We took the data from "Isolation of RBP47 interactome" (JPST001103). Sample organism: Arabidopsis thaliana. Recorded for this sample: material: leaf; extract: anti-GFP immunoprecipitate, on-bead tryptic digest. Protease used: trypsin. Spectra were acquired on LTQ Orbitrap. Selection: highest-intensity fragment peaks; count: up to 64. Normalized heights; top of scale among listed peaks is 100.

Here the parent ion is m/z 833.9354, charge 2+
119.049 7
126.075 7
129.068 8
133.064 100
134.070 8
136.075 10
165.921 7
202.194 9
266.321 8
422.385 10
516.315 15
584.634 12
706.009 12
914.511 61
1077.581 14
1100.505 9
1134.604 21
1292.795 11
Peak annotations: imm Y 136.075, y5 516.315, y9 914.511, y10 1077.581, y11 1134.604
Potential peptides:
1. VGVGGYGYPAMVALNAK, 90%
Elemental formula: C76H119N19O21S; Calculated mass: 1665.8549 Da; Bond coverage: 4 of 16; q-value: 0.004; Residues the ladder does not order: V1-Y6, P9-V12, A13-K17